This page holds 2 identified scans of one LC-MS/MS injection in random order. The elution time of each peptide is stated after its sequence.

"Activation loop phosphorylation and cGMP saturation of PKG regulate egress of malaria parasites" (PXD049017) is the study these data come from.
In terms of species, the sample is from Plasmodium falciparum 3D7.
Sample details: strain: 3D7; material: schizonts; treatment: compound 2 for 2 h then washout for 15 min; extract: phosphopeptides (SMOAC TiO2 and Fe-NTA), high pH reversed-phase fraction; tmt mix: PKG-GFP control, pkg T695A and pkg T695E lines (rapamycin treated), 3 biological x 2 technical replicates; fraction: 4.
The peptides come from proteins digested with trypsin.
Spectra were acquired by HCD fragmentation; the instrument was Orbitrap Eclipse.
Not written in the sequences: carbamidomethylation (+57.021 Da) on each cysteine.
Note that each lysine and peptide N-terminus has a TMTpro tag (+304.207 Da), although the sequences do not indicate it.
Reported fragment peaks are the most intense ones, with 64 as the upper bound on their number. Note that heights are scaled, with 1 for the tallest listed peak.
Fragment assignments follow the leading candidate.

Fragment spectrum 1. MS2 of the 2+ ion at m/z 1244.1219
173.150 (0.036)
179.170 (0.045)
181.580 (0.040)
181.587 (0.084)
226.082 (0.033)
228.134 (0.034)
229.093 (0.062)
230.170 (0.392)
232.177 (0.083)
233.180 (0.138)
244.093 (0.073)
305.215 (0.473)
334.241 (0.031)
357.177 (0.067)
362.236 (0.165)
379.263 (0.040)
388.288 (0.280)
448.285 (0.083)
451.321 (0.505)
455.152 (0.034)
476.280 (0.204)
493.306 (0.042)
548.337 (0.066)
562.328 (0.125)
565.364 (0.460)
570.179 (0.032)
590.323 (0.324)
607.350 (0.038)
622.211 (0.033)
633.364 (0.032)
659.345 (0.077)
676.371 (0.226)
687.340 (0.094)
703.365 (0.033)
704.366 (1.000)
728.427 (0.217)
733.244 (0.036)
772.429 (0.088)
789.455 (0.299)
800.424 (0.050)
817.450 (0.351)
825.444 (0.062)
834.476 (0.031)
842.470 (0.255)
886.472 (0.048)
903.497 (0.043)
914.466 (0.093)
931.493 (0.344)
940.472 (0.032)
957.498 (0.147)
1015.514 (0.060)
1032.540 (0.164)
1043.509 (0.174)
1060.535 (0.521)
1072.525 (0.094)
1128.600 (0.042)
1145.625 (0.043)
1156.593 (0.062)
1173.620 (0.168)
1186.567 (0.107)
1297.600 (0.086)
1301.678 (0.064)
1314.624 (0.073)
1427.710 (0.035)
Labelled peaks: 451.321 y1 +K, 565.364 y2 +N, 728.427 y3 +Y, 842.470 y4 +N, 957.498 y5 +D, 1072.525 y6 +D, 1186.567 y7 +N, 1314.624 y8 +Q, 1427.710 y9 +I, 362.236 b1 +G, 476.280 b2 +N, 590.323 b3 +N, 704.366 b4 +N, 817.450 b5 +I, 931.493 b6 +N, 1060.535 b7 +E, 1173.620 b8 +I, 1301.678 b9 +Q, 548.337 y2-NH3, 825.444 y4-NH3, 940.472 y5-NH3, 1297.600 y8-NH3, 687.340 b4-NH3, 800.424 b5-NH3, 914.466 b6-NH3, 1043.509 b7-NH3, 1156.593 b8-NH3, 334.241 a1, 448.285 a2, 562.328 a3, 676.371 a4, 789.455 a5, 903.497 a6, 1032.540 a7, 1145.625 a8, 226.082 internal NE-H2O, 228.134 internal NI, 229.093 internal NN, 244.093 internal NE, 357.177 internal INE, 305.215 cleaved tag
Proposed peptide: GNNNINEIQNDDNYNK
Reliability: confident
RT (min): 54.2

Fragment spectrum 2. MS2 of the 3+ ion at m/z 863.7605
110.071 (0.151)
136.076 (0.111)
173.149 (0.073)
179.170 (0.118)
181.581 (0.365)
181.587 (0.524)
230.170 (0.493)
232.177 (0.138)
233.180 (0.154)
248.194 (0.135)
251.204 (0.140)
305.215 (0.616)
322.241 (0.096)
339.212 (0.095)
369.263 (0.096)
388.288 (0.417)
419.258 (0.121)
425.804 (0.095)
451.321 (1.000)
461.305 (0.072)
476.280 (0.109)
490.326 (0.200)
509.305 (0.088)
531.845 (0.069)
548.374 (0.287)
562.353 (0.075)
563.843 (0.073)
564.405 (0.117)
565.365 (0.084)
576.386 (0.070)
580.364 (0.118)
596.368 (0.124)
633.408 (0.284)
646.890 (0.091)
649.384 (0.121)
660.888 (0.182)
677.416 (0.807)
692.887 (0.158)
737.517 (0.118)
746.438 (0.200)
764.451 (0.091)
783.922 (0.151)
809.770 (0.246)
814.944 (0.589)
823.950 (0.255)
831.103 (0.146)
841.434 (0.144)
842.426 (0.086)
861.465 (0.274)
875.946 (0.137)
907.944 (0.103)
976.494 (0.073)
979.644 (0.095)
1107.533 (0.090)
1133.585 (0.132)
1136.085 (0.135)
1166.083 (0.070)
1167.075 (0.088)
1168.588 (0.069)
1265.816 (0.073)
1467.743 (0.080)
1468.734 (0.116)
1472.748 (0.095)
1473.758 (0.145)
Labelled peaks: 451.321 y1 +K, 580.364 y2 +E, 677.416 y3 +P, 339.212 y3++, 737.517 b1 +K, 369.263 b1++, 425.804 b2++ +L, 979.644 b3 +E, 490.326 b3++, 563.843 b4++ +M(ox), 692.887 b6++ +EE, 562.353 y2-H2O, 746.438 y4-H3PO4, 861.465 y5-H3PO4, 976.494 y6-H3PO4, 1107.533 y7-H3PO4, 907.944 b10-H3PO4++, 831.103 p-H3PO4+++, 842.426 p-CH4SO+++, 305.215 cleaved tag
Proposed peptide: KLEM(ox)EEMDDS(ph)PEK
Reliability: confident
RT (min): 81.2